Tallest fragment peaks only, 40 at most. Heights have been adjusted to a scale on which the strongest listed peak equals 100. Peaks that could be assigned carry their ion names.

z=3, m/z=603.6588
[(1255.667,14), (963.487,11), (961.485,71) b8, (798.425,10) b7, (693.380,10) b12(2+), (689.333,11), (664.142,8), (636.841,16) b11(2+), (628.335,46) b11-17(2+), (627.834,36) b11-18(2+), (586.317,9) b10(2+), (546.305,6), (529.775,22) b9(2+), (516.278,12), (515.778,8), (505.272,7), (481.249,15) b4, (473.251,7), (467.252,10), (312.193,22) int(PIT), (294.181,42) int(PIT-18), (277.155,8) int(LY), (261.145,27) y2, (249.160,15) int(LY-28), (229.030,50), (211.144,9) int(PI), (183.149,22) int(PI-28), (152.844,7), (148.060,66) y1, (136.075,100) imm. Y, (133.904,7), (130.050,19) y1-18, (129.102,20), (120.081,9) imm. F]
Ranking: {"KHSQFIGYPITLYLE": 0.50, "KHSQFLGYPITLYLE": 0.50}
Leucine and isoleucine cannot be told apart here.
Observed mass: 1807.955 Da

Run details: The sample was sourced from Homo sapiens. Recorded for this sample: material: frontal cortex; clinical group: Alzheimer's disease. Digestion of the proteins employed Lys-N. Which instrument and fragmentation? Orbitrap Eclipse and HCD.